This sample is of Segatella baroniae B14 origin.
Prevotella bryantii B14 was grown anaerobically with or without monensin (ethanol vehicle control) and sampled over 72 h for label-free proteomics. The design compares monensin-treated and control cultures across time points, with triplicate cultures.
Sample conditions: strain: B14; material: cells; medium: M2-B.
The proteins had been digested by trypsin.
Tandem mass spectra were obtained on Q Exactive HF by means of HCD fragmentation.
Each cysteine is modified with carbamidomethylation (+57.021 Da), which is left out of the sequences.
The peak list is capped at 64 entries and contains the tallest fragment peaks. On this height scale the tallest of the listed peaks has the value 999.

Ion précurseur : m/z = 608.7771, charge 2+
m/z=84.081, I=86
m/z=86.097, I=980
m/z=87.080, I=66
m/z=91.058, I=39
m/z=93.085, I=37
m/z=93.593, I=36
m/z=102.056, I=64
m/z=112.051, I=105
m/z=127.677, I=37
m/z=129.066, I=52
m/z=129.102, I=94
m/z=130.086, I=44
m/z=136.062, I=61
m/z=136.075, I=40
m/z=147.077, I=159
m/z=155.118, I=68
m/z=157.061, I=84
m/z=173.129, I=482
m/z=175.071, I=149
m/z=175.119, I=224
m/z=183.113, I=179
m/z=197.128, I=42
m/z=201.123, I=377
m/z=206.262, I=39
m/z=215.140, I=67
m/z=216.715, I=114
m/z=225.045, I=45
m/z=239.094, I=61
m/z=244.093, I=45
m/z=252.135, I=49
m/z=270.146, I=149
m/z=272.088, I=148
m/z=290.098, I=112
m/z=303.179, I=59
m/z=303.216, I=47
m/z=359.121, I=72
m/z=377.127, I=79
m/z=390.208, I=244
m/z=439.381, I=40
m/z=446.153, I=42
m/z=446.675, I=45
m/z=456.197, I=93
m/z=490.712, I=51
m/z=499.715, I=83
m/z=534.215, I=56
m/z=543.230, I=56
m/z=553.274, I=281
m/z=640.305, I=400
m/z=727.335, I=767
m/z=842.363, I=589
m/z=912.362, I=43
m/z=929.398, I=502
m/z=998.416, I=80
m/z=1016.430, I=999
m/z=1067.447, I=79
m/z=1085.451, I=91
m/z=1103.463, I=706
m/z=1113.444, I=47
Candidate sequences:
1. LSSSN(+0.98)SSYSQR [0.99]
Chemical formula: C48H77N15O22 | Calculated mass: 1215.5368 Da | Error: +2.4 ppm | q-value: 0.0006 | From protein: Putative lipoprotein (PBR_1499, D8DTR5) | Location: 113-123 | Protein's organism: Segatella baroniae | Neutral mass: 1215.540 Da | Stretches of unproven order: none
Peak identities:
m/z=84.081, I=86 = n/a
m/z=86.097, I=980 = L/I immonium
m/z=87.080, I=66 = n/a
m/z=91.058, I=39 = n/a
m/z=93.085, I=37 = n/a
m/z=93.593, I=36 = n/a
m/z=102.056, I=64 = n/a
m/z=112.051, I=105 = n/a
m/z=127.677, I=37 = n/a
m/z=129.066, I=52 = n/a
m/z=129.102, I=94 = n/a
m/z=130.086, I=44 = n/a
m/z=136.062, I=61 = n/a
m/z=136.075, I=40 = Y immonium
m/z=147.077, I=159 = SS-CO internal
m/z=155.118, I=68 = n/a
m/z=157.061, I=84 = SS-H2O internal
m/z=173.129, I=482 = a2
m/z=175.071, I=149 = SS internal
m/z=175.119, I=224 = y1
m/z=183.113, I=179 = b2-H2O
m/z=197.128, I=42 = n/a
m/z=201.123, I=377 = b2
m/z=206.262, I=39 = n/a
m/z=215.140, I=67 = n/a
m/z=216.715, I=114 = n/a
m/z=225.045, I=45 = n/a
m/z=239.094, I=61 = n/a
m/z=244.093, I=45 = n/a
m/z=252.135, I=49 = n/a
m/z=270.146, I=149 = b3-H2O
m/z=272.088, I=148 = SSN(+0.98)-H2O internal
m/z=290.098, I=112 = SSN(+0.98) internal
m/z=303.179, I=59 = y2
m/z=303.216, I=47 = n/a
m/z=359.121, I=72 = n/a
m/z=377.127, I=79 = n/a
m/z=390.208, I=244 = y3
m/z=439.381, I=40 = n/a
m/z=446.153, I=42 = n/a
m/z=446.675, I=45 = n/a
m/z=456.197, I=93 = y8-H2O^2
m/z=490.712, I=51 = n/a
m/z=499.715, I=83 = y9-H2O^2
m/z=534.215, I=56 = n/a
m/z=543.230, I=56 = y10-H2O^2
m/z=553.274, I=281 = y4
m/z=640.305, I=400 = y5
m/z=727.335, I=767 = y6
m/z=842.363, I=589 = y7
m/z=912.362, I=43 = y8-NH3
m/z=929.398, I=502 = y8
m/z=998.416, I=80 = y9-H2O
m/z=1016.430, I=999 = y9
m/z=1067.447, I=79 = n/a
m/z=1085.451, I=91 = y10-H2O
m/z=1103.463, I=706 = y10
m/z=1113.444, I=47 = n/a